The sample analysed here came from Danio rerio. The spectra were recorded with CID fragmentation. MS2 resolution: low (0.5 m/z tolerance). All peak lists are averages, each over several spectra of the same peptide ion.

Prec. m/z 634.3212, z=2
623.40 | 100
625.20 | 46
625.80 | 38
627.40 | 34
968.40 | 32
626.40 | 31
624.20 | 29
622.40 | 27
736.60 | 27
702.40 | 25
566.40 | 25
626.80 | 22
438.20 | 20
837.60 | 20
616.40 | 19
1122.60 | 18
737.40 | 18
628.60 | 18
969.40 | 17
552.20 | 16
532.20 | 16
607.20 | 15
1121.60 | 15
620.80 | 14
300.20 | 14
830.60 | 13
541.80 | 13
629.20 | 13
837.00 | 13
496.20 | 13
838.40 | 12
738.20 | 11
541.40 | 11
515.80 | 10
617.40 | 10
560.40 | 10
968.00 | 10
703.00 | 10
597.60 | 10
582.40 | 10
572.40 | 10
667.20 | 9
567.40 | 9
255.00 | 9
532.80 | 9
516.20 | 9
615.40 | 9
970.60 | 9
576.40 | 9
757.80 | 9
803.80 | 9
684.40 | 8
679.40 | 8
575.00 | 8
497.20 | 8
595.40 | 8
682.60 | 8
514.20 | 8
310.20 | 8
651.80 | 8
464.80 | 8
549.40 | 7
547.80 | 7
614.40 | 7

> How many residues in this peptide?
Residue count: 11.

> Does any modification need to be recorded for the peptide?
Modifications to report: none.

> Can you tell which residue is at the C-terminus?
Lysine (K)

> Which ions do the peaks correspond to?
310.20 -> y2; 438.20 -> y3; 566.40 -> y4; 623.40 -> y5; 736.60 -> y6; 837.60 -> y7; 968.40 -> y8; 541.40 -> y9^2+; 300.20 -> b3; 532.20 -> b5; 702.40 -> b7; 830.60 -> b8; 1121.60 -> b10; 549.40 -> y4-17; 514.20 -> b5-18; 627.40 -> b6-18; 684.40 -> b7-18; 625.20 -> prec-18^2+; 567.40 -> y4 iso1; 628.60 -> b6-18 iso1; 838.40 -> y7 iso1; 969.40 -> y8 iso1

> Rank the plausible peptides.
DAIMTIGQQYK
Certainty: 0.99

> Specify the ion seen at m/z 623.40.
For m/z 623.40, the assignment is y5: the last 5 residues (GQQYK), charge 1+.

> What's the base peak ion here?
m/z 623.40: y5, the last 5 residues (GQQYK), charge 1+.

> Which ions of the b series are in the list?
b3, b5, b7, b8 and b10.